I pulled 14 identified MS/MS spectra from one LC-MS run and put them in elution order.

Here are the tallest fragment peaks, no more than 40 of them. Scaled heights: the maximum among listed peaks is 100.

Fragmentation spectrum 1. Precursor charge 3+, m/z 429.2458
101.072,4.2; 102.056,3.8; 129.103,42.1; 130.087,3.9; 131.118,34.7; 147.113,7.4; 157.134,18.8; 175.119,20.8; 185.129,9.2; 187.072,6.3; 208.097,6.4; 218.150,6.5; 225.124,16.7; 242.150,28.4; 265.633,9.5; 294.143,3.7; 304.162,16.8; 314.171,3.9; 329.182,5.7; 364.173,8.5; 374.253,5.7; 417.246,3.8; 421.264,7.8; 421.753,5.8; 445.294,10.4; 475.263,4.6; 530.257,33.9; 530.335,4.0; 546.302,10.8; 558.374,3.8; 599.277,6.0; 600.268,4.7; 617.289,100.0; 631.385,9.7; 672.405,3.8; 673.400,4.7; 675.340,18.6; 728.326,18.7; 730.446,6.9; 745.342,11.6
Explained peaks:
175.119,y1 +R
374.253,y3 +AK
445.294,y4 +A
558.374,y5 +I
673.400,y6 +D
101.072,imm(Q)
Rank 1: KQSTPADIAAKR
Confidence in the match: 0.90
Mods: none; Monoisotopic mass: 1284.7150 Da; Mass error: +0.4 ppm; Order taken from the database: K1-A6, A10-K11

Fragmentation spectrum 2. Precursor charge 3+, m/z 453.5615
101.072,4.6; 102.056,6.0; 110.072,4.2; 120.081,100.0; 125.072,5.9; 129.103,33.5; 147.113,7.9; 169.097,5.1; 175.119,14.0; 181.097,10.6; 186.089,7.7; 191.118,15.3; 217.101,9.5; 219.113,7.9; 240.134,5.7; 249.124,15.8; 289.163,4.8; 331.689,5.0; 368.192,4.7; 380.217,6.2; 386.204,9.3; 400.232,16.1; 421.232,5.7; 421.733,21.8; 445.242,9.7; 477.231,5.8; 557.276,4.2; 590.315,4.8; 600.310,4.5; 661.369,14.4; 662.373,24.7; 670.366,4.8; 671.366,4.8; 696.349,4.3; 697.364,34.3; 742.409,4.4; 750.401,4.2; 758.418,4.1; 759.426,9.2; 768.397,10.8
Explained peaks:
175.119,y1 +R
400.232,y3 +PQ
600.310,y5 +AE
697.364,y6 +P
768.397,y7 +A
249.124,a2
169.097,int. AP
240.134,int. APA
386.204,int. GEKA
101.072,imm(Q)
102.056,imm(E)
120.081,imm(F)
Rank 1: FEGEKAPAEPQR
Confidence in the match: 0.90
Mods: none; Monoisotopic mass: 1357.6626 Da; Mass error: +0.0 ppm; Order taken from the database: F1-K5, A8-E9, P10-Q11

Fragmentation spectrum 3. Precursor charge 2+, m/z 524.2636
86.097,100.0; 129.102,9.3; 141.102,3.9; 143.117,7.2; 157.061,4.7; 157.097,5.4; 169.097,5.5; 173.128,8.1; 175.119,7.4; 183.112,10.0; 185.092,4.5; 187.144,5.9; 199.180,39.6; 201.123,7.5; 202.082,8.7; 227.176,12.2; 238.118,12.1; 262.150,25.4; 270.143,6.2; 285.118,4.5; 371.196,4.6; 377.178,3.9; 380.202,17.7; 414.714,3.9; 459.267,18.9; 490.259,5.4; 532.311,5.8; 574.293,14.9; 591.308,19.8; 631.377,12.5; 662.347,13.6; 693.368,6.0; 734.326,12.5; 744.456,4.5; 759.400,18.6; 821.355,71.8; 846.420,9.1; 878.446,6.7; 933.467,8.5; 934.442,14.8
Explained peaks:
175.119,y1 +R
459.267,y5
574.293,y6 +D
734.326,y7 +C[Carbamidomethyl]
821.355,y8 +S
934.442,y9 +L
227.176,b2 +IL
199.180,a2
173.128,int. LS-CO
183.112,int. LS-H2O
201.123,int. LS
86.097,imm(L/I)
Rank 1: ILSC[Carbamidomethyl]DGGGIR
Confidence in the match: 0.99
Mods: carbamidomethylation on C4; Monoisotopic mass: 1046.5179 Da; Mass error: -5.0 ppm; Order taken from the database: G6-I9

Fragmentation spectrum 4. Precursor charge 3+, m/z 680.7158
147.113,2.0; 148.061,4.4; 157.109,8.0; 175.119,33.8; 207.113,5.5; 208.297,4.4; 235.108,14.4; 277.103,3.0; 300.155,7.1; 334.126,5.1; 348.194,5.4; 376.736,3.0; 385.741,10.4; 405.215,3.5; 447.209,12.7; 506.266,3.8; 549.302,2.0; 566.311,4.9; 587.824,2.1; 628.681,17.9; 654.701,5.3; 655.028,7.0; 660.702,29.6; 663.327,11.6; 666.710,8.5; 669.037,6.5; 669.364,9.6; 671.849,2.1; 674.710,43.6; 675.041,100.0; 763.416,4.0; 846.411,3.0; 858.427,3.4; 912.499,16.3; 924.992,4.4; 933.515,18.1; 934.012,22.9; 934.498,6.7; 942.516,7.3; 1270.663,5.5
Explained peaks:
175.119,y1 +R
385.741,y6++
942.516,y17++
628.681,y17+++
1270.663,b12
763.416,b14++ +VR
933.515,b17++ +PSR
157.109,y1-H2O
376.736,y6-H2O++
924.992,b17-NH3++
674.710,p-H2O+++
675.041,p-NH3+++
934.012,b17++ isotope
Rank 1: RVGGANYQVPVEVRPSRR
Confidence in the match: 0.90
Mods: none; Monoisotopic mass: 2039.1137 Da; Mass error: +5.8 ppm; Order taken from the database: V2-E12, V13-R14, P15-R17

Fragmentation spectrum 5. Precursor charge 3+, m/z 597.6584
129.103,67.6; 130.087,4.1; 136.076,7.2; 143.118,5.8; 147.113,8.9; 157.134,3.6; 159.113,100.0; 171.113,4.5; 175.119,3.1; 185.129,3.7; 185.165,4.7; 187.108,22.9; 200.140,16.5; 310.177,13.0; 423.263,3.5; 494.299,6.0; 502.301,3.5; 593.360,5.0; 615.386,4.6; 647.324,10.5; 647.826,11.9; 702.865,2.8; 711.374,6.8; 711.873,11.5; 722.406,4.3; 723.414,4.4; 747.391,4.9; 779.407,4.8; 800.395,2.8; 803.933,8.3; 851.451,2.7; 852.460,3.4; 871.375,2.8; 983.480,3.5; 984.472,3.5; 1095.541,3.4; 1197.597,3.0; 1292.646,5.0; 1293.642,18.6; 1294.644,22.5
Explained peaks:
147.113,y1 +K
310.177,y2 +Y
423.263,y3 +L
494.299,y4 +A
593.360,y5 +V
722.406,y6 +E
851.451,y7 +E
1292.646,y11
852.460,y15++
187.108,b2 +SV
129.103,y1-H2O
130.087,y1-NH3
159.113,a2
143.118,int. VA-CO
157.134,int. IA-CO
171.113,int. VA
185.129,int. IA
200.140,int. AK
136.076,imm(Y)
Rank 1: SVIAKPTNEEEVALYK
Confidence in the match: 0.99
Mods: none; Monoisotopic mass: 1789.9462 Da; Mass error: +4.0 ppm; Order taken from the database: I3-K5, P6-E9

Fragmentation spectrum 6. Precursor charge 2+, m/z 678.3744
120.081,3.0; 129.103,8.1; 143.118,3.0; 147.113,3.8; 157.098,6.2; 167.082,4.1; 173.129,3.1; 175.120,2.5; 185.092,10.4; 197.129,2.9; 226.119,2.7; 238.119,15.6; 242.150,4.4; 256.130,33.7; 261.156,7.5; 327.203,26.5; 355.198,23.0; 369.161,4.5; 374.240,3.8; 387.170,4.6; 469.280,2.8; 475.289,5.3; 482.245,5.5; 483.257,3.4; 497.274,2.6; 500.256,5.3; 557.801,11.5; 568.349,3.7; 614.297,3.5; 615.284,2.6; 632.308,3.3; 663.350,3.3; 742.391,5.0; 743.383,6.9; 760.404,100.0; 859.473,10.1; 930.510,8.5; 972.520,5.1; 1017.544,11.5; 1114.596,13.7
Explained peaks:
147.113,y1 +K
261.156,y2 +N
374.240,y3 +I
475.289,y4 +T
663.350,y6 +GM
760.404,y7 +P
859.473,y8 +V
930.510,y9 +A
1017.544,y10 +S
1114.596,y11 +P
557.801,y11++
242.150,b3 +AGL
497.274,b6 +PSA
129.103,y1-H2O
742.391,y7-H2O
743.383,y7-NH3
469.280,a6
157.098,int. PS-CO
167.082,int. PS-H2O
185.092,int. PS
197.129,int. VP
238.119,int. PSA-H2O
256.130,int. PSA
355.198,int. GLPS
387.170,int. PGMT
500.256,int. PGMTI
614.297,int. PGMTIN
Rank 1: AGLPSAVPGMTINK
Confidence in the match: 0.99
Mods: none; Monoisotopic mass: 1354.7279 Da; Mass error: +4.7 ppm; Order taken from the database: A1-L3, G9-M10

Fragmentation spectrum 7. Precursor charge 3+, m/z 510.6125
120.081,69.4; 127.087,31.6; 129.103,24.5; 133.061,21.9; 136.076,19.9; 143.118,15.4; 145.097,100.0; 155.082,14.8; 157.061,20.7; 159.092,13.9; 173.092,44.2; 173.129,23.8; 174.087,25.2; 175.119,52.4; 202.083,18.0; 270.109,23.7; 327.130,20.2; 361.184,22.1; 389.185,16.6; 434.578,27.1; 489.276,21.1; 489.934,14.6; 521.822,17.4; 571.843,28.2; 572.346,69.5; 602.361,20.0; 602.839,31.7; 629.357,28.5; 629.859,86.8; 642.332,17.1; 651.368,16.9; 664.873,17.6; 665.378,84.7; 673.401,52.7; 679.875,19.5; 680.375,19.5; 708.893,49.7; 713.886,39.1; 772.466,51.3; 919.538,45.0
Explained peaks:
175.119,y1 +R
571.843,y9++
629.357,y10++ +D
664.873,y11++ +A
202.083,b2 +NS
642.332,y5-NH3
174.087,a2
159.092,imm(W)
Rank 1: NSADTLRLWNLAR
Confidence in the match: 0.90
Mods: none; Monoisotopic mass: 1528.8110 Da; Mass error: +3.0 ppm; Order taken from the database: N1-S2, T5-A12

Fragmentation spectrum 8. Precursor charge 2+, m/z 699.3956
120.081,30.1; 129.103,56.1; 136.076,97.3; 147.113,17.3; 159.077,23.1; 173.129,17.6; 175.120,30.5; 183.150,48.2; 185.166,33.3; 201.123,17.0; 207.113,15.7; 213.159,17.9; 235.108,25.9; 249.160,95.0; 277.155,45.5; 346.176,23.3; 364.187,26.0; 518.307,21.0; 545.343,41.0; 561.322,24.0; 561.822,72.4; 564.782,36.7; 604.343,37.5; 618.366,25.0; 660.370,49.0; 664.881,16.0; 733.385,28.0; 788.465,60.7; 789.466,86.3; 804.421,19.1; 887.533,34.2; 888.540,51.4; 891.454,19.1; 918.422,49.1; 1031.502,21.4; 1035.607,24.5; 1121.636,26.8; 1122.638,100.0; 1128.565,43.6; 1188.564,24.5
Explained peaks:
175.120,y1 +R
545.343,y5
660.370,y6 +D
788.465,y7 +K
887.533,y8 +V
1121.636,y10 +SF
561.322,y10++
277.155,b2 +YL
364.187,b3 +S
346.176,b3-H2O
249.160,a2
120.081,imm(F)
136.076,imm(Y)
Rank 1: YLSFVKDVLASR
Confidence in the match: 0.99
Mods: none; Monoisotopic mass: 1396.7715 Da; Mass error: +3.7 ppm; Order taken from the database: Y1-L2, V8-S11

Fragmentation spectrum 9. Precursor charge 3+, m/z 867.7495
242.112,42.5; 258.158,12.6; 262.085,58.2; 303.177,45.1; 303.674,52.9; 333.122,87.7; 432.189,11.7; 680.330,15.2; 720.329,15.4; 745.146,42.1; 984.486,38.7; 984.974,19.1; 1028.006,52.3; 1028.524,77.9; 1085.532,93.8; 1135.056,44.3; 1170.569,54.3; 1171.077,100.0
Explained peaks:
303.177,y3 +AGR
680.330,y6 +YVD
984.486,y19++
1028.006,y20++ +S
1085.532,y21++ +D
1135.056,y22++ +V
1170.569,y23++ +A
262.085,b2 +TC[Carbamidomethyl]
333.122,b3 +A
432.189,b4 +V
1171.077,y23++ isotope
Rank 1: TC[Carbamidomethyl]AVDSGTTVQAFRGGVVDYVDAGR
Confidence in the match: 0.90
Mods: carbamidomethylation on C2; Monoisotopic mass: 2600.2289 Da; Mass error: -0.9 ppm; Order taken from the database: T1-C2, G7-D19, Y20-D22, A23-R25

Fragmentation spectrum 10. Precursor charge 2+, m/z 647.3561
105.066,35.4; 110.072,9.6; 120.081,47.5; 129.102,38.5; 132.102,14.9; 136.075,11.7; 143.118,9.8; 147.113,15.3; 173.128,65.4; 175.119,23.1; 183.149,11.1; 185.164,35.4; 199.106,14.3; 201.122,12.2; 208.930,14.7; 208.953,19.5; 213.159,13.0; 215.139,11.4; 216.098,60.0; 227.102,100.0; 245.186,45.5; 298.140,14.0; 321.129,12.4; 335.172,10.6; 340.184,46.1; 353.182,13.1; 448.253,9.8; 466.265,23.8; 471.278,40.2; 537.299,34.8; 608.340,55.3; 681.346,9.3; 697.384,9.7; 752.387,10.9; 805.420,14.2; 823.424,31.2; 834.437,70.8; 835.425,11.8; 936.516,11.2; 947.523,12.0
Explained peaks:
132.102,y1 +L
245.186,y2 +I
471.278,y4 +PE
216.098,b2 +SQ
681.346,b7
752.387,b8 +A
823.424,b9 +A
805.420,b9-H2O
298.140,int. APE
340.184,int. PEI
353.182,int. PGPT
466.265,int. PGPTL
537.299,int. PGPTLA
Rank 1: SQPGPTLAAPEIL
Confidence in the match: 0.99
Mods: none; Monoisotopic mass: 1292.6976 Da; Mass error: +0.0 ppm; Order taken from the database: S1-Q2, P3-L7, P10-E11

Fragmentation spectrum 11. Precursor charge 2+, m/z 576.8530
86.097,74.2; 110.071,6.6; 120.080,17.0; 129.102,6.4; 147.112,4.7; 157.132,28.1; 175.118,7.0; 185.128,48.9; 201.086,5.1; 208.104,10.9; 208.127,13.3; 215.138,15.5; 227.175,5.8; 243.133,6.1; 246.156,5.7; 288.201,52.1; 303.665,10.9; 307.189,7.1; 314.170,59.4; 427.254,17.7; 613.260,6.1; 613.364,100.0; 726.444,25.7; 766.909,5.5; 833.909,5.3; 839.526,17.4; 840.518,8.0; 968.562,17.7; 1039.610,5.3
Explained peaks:
175.118,y1 +R
288.201,y2 +L
613.364,y5 +PLD
307.189,y5++
726.444,y6 +L
839.526,y7 +L
1039.610,y9 +AE
185.128,b2 +LA
314.170,b3 +E
427.254,b4 +L
157.132,a2
201.086,int. AE
215.138,int. EL-CO
227.175,int. LL
243.133,int. EL
86.097,imm(L/I)
Rank 1: LAELLPLDLR
Confidence in the match: 0.99
Mods: none; Monoisotopic mass: 1151.6914 Da; Mass error: +0.0 ppm; Order taken from the database: P6-D8

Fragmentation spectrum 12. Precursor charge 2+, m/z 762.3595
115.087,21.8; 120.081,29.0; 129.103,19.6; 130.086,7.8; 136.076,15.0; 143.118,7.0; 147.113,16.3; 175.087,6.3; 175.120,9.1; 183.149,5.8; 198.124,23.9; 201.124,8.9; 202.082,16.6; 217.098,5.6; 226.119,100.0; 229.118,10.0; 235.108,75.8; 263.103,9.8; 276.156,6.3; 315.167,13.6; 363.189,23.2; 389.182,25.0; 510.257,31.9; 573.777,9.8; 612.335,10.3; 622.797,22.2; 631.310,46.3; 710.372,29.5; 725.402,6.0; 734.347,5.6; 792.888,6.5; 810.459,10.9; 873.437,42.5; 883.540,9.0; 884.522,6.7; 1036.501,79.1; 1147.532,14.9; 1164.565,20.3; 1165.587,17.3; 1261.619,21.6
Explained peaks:
147.113,y1 +K
276.156,y2 +E
363.189,y3 +S
510.257,y4 +F
710.372,y6 +SI
873.437,y7 +Y
1036.501,y8 +Y
1164.565,y9 +Q
1261.619,y10 +P
631.310,y10++
263.103,b2 +DF
129.103,y1-H2O
130.086,y1-NH3
1147.532,y9-NH3
573.777,y9-H2O++
622.797,y10-NH3++
235.108,a2
198.124,int. PQ-CO
201.124,int. SI
226.119,int. PQ
389.182,int. PQY
120.081,imm(F)
136.076,imm(Y)
Rank 1: DFPQYYSIFSEK
Confidence in the match: 0.99
Mods: none; Monoisotopic mass: 1522.6980 Da; Mass error: +4.2 ppm; Order taken from the database: D1-F2, S7-I8

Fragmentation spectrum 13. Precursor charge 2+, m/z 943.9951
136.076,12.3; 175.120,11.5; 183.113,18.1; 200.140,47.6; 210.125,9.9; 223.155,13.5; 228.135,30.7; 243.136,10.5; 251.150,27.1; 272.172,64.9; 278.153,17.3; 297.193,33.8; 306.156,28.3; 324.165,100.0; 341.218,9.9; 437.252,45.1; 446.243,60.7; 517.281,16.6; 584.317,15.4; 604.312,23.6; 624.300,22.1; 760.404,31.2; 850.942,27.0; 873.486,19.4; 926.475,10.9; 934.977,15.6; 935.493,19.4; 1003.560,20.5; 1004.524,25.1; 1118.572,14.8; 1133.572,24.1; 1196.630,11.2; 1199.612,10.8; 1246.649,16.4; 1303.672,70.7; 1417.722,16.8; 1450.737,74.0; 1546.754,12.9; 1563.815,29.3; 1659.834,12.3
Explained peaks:
175.120,y1 +R
272.172,y2 +P
1003.560,y8
1118.572,y9 +D
1246.649,y10 +Q
1303.672,y11 +G
1450.737,y12 +F
1563.815,y13 +L
850.942,y14++ +H
324.165,b3 +SVH
437.252,b4 +L
584.317,b5 +F
306.156,b3-H2O
934.977,p-H2O++
935.493,p-NH3++
223.155,int. HL-CO
243.136,int. LE
251.150,int. HL
446.243,int. LFGQ
Rank 1: SVHLFGQDFIQTLEPR
Confidence in the match: 0.99
Mods: none; Monoisotopic mass: 1885.9686 Da; Mass error: +3.7 ppm; Order taken from the database: S1-V2, F9-E14

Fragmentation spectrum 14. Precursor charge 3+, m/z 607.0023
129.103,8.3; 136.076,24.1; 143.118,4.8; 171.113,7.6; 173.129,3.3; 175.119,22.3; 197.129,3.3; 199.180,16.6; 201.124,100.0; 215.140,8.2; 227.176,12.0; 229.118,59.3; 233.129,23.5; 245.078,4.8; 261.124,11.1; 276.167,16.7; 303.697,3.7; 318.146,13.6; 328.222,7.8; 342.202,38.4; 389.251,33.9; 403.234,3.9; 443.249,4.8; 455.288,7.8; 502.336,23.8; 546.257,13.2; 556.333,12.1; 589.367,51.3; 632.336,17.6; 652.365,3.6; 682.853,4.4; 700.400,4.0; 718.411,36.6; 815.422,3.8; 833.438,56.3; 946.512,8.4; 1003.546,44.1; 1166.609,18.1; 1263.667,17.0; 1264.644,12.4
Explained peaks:
175.119,y1 +R
276.167,y2 +T
389.251,y3 +L
502.336,y4 +L
589.367,y5 +S
718.411,y6 +E
833.438,y7 +D
946.512,y8 +L
1003.546,y9 +G
1166.609,y10 +Y
1263.667,y11 +P
632.336,y11++
682.853,y12++ +T
229.118,b2 +DI
342.202,b3 +L
455.288,b4 +L
556.333,b5 +T
700.400,y6-H2O
815.422,y7-H2O
201.124,a2
143.118,int. GL-CO
171.113,int. GL
197.129,int. LT-H2O
199.180,int. IL-CO
215.140,int. LT
227.176,int. IL
233.129,int. PY-CO
245.078,int. DE
261.124,int. PY
318.146,int. PYG
328.222,int. LLT
443.249,int. ESLL
546.257,int. PYGLD
136.076,imm(Y)
Rank 1: DILLTPYGLDESLLTR
Confidence in the match: 0.99
Mods: none; Monoisotopic mass: 1817.9775 Da; Mass error: +4.2 ppm; Order taken from the database: D1-I2

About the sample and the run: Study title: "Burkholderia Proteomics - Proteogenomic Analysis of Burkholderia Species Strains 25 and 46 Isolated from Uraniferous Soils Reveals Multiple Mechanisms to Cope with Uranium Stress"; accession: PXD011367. Sample from Burkholderia sp. H5.7(2011). Sample conditions: strain: SRS-46; genome: SAMN08567954; material: cells; treatment: untreated (no uranium); dose: 0 µM uranium; time: 1 day; medium: 4 M medium with 0.04% yeast extract. Protein cleavage by trypsin. Acquisition instrument: Q Exactive.